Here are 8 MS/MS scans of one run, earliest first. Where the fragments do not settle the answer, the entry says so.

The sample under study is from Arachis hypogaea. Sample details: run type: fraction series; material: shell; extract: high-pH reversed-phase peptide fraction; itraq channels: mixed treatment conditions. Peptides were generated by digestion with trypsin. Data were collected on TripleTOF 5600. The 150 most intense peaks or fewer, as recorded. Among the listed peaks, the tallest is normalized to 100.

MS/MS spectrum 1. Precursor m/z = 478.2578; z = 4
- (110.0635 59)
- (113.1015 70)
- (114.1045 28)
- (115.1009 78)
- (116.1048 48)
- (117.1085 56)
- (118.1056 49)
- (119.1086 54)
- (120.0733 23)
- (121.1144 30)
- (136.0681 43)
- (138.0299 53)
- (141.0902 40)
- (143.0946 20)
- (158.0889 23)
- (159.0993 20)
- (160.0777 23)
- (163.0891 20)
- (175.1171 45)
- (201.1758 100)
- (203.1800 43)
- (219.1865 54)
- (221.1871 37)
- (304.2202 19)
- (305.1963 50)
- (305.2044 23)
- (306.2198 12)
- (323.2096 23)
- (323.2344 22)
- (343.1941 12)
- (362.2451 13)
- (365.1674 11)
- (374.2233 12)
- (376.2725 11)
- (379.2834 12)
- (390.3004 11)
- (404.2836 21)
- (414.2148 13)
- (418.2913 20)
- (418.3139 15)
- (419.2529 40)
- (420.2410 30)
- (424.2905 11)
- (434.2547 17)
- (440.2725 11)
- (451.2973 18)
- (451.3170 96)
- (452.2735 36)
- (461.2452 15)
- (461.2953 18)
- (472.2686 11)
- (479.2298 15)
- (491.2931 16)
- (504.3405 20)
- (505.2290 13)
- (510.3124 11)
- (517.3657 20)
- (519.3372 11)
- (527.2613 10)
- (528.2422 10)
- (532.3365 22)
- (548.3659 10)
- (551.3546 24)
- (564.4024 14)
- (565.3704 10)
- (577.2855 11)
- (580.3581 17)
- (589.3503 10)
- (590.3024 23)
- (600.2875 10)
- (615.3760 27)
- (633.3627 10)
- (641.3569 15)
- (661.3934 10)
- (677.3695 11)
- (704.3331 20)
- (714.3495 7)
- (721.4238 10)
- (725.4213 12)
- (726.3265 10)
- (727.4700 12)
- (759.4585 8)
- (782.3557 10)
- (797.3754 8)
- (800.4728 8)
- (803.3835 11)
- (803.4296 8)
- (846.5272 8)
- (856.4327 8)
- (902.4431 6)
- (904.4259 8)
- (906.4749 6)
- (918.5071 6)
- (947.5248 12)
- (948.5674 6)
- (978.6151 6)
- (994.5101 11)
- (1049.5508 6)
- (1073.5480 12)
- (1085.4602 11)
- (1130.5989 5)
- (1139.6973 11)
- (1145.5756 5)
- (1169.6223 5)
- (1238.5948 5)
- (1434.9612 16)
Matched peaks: none
Candidate: none found

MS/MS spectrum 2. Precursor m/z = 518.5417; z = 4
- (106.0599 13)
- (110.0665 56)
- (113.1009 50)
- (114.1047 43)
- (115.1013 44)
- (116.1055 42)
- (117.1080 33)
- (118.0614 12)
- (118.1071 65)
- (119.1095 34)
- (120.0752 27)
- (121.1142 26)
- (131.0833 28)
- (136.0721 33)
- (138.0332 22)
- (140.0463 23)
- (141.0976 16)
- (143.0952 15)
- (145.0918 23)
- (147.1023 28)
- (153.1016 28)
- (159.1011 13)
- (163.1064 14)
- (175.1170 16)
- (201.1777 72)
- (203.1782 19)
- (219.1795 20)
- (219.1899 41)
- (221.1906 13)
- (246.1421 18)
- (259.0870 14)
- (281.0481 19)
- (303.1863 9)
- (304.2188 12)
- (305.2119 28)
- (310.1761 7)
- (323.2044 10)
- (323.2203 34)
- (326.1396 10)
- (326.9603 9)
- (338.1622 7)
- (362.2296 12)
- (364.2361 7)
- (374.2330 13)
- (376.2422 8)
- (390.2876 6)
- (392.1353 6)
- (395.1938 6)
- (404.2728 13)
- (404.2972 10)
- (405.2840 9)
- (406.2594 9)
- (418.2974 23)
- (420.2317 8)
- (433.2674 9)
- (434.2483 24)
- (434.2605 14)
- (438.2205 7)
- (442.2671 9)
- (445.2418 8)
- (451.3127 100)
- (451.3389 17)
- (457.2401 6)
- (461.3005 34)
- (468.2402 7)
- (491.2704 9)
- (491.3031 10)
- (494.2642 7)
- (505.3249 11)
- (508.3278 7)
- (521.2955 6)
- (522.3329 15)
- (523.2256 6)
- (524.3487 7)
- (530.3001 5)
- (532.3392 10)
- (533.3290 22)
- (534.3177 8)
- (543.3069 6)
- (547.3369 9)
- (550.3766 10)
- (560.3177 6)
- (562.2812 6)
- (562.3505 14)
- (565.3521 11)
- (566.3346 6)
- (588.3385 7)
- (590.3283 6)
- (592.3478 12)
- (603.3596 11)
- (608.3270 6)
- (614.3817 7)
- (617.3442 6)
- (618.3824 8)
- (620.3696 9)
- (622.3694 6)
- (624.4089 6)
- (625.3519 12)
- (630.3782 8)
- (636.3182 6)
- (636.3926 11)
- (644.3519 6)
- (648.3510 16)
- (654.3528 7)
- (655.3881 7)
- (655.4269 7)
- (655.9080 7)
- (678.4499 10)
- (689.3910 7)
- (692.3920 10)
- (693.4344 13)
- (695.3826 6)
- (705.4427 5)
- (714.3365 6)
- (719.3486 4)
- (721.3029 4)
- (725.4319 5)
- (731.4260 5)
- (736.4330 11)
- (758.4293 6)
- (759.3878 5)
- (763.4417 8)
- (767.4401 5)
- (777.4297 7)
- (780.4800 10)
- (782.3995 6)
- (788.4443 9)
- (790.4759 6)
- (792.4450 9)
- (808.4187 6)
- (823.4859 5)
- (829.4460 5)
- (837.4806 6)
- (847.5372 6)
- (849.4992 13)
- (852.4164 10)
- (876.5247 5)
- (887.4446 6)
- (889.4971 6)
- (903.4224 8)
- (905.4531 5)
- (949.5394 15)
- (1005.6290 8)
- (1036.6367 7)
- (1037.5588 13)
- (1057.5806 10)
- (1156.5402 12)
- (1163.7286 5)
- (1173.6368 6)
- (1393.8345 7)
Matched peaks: none
Candidate: unassigned

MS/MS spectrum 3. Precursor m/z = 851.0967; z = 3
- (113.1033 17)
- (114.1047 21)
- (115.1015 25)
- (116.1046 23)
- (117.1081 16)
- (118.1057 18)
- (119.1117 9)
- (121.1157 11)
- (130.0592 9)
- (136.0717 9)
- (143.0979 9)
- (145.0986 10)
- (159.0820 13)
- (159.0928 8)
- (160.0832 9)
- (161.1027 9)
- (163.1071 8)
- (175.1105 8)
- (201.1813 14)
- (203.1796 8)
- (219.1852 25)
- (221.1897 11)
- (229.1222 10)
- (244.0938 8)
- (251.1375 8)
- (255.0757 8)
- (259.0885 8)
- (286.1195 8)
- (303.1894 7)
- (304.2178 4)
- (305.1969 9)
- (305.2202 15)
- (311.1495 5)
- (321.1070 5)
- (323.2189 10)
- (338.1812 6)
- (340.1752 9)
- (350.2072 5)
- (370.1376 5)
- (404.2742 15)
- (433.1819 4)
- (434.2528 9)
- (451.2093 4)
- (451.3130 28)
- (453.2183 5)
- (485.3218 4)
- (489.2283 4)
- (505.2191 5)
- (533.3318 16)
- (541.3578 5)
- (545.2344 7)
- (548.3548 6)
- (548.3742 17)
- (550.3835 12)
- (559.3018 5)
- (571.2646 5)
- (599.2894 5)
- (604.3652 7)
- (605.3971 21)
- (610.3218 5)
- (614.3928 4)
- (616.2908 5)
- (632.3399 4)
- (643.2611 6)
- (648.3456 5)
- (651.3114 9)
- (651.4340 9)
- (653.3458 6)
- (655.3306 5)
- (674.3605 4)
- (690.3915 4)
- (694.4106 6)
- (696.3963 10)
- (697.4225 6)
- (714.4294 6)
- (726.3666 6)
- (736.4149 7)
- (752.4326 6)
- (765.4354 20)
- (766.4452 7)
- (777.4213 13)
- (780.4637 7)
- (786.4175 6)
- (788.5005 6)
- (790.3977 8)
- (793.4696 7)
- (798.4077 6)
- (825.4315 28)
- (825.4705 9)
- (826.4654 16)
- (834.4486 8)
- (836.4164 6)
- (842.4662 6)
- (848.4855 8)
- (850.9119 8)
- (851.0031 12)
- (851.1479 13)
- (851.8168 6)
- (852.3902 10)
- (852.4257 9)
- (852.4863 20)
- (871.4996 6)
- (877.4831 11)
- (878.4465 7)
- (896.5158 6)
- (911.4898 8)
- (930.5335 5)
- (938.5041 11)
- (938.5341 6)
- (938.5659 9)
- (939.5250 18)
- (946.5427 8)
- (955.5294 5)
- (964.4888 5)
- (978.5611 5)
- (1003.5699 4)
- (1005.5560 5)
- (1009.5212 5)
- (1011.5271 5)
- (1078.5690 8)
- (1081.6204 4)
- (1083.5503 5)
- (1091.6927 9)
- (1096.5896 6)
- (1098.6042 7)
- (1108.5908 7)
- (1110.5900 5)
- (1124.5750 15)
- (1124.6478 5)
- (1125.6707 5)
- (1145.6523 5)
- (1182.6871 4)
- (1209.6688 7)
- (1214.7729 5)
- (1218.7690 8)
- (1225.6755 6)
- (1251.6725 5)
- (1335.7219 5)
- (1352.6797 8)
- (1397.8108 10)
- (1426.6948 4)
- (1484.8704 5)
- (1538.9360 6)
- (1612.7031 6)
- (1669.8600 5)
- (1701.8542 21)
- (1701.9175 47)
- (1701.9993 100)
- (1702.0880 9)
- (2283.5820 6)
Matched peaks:
451.3130: y1 +K[iTRAQ8plex]
550.3835: y2 +V
404.2742: b1 +[iTRAQ8plex]-V
533.3318: b2 +E
696.3963: b3 +Y
825.4315: b4 +E
938.5041: b5 +L
1124.5750: b6 +W
1426.6948: b9 +TNS
878.4465: y5-H2O
1096.5896: a6
136.0717: Imm-Y
159.0928: Imm-W
113.1033: tag reporter
114.1047: tag reporter
115.1015: tag reporter
116.1046: tag reporter
117.1081: tag reporter
118.1057: tag reporter
119.1117: tag reporter
121.1157: tag reporter
Candidate: [iTRAQ8plex]-VEYELWTNSNDEC[Carbamidomethyl]GVK[iTRAQ8plex] [medium]

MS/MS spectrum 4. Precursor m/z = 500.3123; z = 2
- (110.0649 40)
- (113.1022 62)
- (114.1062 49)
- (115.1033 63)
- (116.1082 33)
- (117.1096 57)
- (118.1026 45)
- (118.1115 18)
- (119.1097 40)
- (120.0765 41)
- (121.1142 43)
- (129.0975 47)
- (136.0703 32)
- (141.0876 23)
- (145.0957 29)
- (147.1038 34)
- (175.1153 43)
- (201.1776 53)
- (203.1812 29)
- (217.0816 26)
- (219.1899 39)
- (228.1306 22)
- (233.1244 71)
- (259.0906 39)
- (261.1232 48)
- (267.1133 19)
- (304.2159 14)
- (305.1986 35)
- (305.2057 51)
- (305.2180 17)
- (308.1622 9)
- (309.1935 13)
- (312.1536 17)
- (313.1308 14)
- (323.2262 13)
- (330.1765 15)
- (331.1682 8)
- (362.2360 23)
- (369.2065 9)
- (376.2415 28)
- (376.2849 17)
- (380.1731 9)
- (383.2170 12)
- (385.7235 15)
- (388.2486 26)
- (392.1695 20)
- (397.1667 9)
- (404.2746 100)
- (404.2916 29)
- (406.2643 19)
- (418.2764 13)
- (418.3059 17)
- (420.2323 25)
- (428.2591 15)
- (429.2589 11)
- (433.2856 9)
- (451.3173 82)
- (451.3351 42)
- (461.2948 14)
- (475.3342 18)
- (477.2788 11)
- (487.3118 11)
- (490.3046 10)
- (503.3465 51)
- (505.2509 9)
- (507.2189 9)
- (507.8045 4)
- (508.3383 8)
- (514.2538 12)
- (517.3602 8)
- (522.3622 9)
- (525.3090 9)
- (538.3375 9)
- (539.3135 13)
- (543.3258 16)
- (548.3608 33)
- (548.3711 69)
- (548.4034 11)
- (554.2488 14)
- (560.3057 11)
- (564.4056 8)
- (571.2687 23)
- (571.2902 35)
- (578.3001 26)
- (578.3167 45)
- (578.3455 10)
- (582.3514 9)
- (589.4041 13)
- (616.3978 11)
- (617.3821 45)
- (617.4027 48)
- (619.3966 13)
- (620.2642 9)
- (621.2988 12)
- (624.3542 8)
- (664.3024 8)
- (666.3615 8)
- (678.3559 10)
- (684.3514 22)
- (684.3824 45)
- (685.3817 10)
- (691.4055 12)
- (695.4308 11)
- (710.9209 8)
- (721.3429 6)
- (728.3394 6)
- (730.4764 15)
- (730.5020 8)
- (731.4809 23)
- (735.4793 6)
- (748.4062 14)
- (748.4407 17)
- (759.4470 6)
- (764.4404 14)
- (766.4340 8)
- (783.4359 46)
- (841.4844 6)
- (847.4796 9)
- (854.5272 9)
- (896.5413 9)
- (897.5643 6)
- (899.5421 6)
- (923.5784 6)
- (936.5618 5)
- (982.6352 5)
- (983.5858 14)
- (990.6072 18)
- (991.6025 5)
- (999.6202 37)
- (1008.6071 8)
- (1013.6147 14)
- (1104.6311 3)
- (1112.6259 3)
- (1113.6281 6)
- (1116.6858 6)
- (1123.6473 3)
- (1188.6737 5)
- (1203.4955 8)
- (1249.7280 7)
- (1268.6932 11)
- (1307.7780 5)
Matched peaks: none
Candidate: unassigned

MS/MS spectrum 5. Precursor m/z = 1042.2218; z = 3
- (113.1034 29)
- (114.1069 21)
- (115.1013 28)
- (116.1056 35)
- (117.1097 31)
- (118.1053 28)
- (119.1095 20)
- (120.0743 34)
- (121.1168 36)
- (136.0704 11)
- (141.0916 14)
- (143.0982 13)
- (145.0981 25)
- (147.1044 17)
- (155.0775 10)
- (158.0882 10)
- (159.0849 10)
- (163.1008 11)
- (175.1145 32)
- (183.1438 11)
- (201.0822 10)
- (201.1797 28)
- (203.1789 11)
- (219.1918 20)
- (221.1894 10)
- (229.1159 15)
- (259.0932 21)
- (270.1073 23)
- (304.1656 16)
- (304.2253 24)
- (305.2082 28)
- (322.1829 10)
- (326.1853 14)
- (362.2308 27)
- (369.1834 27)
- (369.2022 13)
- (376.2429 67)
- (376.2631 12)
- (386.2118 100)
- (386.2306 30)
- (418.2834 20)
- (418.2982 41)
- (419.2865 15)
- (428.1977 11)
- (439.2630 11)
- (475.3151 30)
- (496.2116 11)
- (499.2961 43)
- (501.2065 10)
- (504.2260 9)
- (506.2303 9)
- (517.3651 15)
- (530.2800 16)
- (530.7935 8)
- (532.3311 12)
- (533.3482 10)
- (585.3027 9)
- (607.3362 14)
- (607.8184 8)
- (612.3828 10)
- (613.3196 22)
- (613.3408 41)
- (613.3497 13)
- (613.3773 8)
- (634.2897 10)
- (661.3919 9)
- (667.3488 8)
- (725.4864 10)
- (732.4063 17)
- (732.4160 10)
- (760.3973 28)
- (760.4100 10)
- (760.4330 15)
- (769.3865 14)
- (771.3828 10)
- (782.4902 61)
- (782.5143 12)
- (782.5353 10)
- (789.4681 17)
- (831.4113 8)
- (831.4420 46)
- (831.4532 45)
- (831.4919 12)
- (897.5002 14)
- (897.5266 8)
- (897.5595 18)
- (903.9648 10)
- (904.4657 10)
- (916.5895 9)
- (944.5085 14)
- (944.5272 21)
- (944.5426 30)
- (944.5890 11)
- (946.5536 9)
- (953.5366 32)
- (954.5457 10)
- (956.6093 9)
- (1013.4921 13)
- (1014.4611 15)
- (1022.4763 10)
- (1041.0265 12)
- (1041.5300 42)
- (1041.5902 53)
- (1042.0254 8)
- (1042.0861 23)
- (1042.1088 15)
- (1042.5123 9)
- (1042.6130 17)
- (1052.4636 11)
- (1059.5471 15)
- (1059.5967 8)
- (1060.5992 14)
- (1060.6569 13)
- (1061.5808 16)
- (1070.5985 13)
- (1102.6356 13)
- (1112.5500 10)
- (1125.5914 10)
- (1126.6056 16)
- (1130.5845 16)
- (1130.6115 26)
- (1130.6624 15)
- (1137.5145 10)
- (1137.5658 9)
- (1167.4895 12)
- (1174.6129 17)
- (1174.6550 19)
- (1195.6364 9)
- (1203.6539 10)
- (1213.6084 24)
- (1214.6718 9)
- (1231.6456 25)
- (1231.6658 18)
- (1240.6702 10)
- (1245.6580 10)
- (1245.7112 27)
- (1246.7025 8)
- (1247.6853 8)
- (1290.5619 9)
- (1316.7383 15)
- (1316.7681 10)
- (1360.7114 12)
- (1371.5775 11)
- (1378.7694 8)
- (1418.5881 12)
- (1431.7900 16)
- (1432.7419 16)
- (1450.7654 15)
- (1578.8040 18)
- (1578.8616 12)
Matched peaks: none
Candidate: none found

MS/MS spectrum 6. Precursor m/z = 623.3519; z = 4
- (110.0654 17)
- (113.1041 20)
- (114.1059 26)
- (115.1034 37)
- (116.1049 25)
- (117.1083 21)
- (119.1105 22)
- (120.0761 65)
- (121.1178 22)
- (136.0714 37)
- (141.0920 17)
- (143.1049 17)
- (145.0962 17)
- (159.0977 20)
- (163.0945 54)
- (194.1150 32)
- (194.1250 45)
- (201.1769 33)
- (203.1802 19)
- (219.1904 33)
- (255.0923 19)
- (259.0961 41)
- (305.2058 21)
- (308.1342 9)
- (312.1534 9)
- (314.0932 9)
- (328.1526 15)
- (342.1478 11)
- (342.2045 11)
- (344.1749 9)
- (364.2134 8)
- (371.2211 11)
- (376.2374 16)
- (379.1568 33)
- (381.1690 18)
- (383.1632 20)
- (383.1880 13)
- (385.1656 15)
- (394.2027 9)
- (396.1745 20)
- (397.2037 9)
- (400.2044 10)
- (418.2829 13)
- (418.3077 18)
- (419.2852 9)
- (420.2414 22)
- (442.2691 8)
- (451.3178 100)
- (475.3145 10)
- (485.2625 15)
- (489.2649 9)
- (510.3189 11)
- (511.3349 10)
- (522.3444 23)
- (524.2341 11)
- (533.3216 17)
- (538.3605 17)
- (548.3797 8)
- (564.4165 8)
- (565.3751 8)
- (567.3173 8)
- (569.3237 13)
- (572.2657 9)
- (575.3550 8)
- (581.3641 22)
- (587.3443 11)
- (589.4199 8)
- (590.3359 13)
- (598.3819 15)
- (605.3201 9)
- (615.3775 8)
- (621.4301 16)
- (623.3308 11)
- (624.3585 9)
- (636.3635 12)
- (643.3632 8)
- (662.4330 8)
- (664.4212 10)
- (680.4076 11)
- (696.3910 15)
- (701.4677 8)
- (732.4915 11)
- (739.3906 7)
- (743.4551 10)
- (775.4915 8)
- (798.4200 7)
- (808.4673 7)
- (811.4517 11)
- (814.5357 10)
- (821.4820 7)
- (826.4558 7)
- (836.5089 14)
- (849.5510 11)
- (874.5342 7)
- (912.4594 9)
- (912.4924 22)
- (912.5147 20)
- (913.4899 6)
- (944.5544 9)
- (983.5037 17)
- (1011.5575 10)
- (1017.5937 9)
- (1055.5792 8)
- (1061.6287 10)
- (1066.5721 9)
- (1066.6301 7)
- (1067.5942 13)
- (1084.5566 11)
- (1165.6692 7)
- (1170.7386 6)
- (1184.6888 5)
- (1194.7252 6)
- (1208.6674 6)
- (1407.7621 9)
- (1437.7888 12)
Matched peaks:
451.3178: y1 +K[iTRAQ8plex]
564.4165: y2 +I
621.4301: y3 +G
836.5089: y5 +NT
1194.7252: y9
581.3641: b2 +[iTRAQ8plex]-LY
696.3910: b3 +D
912.4594: b5 +TD
983.5037: b6 +A
1084.5566: b7 +T
113.1041: tag reporter
114.1059: tag reporter
115.1034: tag reporter
116.1049: tag reporter
117.1083: tag reporter
119.1105: tag reporter
121.1178: tag reporter
Candidate: [iTRAQ8plex]-LYDTDATVLSALSNTGIK[iTRAQ8plex] [fairly high]

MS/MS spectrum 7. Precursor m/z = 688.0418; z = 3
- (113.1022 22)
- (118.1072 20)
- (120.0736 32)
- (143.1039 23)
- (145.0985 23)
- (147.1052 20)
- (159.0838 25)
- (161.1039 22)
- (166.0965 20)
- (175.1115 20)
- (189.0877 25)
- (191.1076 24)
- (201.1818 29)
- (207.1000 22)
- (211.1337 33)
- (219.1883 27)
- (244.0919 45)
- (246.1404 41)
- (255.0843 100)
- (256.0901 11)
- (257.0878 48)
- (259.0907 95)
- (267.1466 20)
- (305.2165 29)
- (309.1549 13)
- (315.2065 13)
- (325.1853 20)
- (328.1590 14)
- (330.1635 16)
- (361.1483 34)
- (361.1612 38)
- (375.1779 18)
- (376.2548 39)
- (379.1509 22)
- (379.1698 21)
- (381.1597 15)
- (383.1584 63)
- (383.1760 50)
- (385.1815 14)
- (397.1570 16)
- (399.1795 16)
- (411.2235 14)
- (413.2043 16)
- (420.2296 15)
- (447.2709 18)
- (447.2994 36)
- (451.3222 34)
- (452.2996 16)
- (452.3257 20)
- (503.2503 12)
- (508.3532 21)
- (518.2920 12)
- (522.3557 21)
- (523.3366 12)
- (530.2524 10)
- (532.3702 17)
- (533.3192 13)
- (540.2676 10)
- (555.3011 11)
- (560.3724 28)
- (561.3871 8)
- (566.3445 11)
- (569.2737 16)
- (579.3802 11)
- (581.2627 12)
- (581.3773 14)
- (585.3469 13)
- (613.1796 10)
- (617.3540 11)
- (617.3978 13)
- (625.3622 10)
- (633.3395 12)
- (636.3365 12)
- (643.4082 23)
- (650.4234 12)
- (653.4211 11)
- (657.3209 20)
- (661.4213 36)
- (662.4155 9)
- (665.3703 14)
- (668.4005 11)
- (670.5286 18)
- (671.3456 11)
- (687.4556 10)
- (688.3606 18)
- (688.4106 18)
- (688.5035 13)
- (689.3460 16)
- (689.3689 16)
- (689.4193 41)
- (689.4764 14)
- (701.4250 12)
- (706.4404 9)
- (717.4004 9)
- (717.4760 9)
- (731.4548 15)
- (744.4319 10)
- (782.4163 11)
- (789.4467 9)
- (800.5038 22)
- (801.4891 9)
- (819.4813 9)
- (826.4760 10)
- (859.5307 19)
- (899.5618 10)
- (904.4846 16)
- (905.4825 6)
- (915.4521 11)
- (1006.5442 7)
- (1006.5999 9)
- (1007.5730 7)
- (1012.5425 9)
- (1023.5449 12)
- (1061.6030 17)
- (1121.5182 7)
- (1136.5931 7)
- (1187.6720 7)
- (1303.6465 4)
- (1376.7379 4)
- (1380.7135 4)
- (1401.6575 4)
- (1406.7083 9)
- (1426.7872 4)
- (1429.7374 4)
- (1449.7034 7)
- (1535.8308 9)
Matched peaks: none
Candidate: none found

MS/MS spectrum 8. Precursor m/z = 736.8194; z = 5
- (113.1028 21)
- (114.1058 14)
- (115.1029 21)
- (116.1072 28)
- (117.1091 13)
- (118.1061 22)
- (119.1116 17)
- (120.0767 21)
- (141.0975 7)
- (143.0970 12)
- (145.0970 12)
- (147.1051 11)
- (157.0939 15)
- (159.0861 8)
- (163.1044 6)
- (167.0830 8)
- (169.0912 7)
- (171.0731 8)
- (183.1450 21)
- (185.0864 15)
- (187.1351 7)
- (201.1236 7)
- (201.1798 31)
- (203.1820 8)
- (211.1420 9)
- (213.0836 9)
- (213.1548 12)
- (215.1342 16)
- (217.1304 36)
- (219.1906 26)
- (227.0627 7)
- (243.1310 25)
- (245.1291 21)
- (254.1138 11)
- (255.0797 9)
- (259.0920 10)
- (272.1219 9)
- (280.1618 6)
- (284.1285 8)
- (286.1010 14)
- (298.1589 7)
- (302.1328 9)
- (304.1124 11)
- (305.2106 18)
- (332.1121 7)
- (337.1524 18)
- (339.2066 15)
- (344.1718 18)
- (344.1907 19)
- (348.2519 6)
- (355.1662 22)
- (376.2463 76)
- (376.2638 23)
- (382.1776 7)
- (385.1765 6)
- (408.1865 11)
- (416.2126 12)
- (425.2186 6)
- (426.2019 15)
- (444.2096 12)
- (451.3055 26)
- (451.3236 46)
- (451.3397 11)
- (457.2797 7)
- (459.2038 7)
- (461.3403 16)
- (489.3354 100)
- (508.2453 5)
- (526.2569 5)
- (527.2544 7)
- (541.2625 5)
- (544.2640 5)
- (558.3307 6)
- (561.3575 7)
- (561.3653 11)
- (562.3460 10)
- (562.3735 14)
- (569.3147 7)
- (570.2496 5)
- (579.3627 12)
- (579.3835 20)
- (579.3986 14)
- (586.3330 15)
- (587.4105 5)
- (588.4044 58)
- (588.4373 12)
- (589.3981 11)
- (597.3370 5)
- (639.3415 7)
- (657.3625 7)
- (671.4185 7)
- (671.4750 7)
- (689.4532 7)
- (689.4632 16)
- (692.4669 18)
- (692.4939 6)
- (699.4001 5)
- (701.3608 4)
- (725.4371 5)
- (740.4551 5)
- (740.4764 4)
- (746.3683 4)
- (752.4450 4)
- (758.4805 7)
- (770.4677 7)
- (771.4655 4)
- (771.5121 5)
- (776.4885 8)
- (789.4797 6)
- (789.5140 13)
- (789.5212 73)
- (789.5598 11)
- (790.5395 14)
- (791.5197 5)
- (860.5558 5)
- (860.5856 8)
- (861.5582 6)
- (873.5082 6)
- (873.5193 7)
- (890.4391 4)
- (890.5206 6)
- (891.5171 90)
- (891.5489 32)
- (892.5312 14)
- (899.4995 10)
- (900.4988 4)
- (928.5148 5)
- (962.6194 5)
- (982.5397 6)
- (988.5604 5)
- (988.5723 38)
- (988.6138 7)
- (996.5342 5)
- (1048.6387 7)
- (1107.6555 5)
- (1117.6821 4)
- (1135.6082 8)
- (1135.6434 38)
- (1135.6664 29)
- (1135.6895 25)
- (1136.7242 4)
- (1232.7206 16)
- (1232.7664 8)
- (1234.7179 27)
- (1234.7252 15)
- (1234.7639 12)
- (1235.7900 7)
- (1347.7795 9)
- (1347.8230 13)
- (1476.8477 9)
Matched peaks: none
Candidate: no peptide assigned